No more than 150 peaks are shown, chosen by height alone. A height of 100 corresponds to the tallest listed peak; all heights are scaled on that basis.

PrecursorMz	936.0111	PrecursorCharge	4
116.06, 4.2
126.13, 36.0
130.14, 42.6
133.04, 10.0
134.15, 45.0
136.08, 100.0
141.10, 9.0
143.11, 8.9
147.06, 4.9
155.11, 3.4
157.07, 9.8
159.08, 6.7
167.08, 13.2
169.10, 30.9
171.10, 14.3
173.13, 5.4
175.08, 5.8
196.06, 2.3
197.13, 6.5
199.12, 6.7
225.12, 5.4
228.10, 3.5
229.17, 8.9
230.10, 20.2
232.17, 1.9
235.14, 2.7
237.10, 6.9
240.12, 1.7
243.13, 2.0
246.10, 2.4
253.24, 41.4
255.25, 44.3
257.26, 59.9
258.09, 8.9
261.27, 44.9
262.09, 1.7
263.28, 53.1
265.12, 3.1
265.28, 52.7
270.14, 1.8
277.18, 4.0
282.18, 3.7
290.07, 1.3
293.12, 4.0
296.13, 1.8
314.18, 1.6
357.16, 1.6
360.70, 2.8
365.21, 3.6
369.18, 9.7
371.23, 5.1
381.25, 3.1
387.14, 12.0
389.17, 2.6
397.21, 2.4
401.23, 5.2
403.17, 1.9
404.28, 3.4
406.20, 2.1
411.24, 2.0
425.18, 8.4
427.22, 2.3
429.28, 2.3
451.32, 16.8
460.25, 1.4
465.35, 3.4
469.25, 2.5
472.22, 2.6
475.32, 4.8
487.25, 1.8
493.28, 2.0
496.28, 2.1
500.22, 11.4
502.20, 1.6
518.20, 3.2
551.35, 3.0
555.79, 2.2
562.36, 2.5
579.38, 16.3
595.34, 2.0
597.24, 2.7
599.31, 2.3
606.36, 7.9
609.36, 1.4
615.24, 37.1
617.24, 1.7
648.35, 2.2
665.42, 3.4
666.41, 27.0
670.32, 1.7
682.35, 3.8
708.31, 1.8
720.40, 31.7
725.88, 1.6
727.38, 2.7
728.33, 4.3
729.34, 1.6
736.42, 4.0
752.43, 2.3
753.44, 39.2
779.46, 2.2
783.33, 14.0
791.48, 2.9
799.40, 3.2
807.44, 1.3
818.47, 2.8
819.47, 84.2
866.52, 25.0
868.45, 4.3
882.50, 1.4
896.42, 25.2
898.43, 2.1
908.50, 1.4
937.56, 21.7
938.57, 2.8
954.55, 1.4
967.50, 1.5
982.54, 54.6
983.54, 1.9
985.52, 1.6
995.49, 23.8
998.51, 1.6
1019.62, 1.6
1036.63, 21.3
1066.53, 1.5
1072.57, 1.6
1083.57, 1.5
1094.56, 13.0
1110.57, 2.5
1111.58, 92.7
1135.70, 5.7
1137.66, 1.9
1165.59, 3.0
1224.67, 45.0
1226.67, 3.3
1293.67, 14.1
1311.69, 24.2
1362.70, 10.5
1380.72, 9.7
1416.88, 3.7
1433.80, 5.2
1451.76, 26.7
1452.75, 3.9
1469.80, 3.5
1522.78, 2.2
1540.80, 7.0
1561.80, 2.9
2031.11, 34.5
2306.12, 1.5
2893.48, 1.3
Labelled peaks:
451.32: y1
579.38: y2
666.41: y3
753.44: y4
866.52: y5
1036.63: y7
1135.70: y8
1416.88: y11
2031.11: y16
404.28: b1
475.32: b2
606.36: b3
720.40: b4
819.47: b5
982.54: b6
1111.58: b7
1224.67: b8
1311.69: b9
1540.80: b12
562.36: y2-17
736.42: y4-17
1094.56: b7-17
1293.67: b9-18
1380.72: b10-18
1451.76: b11-18
1522.78: b12-18
791.48: a5
141.10: internal PA-28
159.08: internal SA
169.10: internal PA
258.09: internal PC[+57.0215]
282.18: internal PAL
371.23: internal VALS
381.25: internal PALV
387.14: internal PC[+57.0215]E
403.17: internal C[+57.0215]EI
500.22: internal LPC[+57.0215]E
551.35: internal PALVVA
615.24: internal PC[+57.0215]EID
133.04: imm C(cam)
136.08: imm Y
126.13: tag reporter
130.14: tag reporter
134.15: tag reporter
983.54: b6 M+1
1452.75: b11-18 M+1
Leading candidate: [+304.2071]-VAMNVYELSSAAGLPC[+57.0215]EIDPALVVALSSQK[+304.2071] (0.99)
Formula: C153[13C]14H276N36[15N]4O51S2
Precursor mass error: +3.4 ppm
Intensity explained: 58%
Measured neutral mass: 3740.015 Da

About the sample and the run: The origin of the sample is Cricetulus griseus. Sample conditions: run type: fraction series; strain: CHO-K1 GS; material: cells; extract: tryptic peptides, high pH reversed-phase fraction; fraction: fraction 4. Proteolysis: trypsin. The mass spectrometer was timsTOF Pro.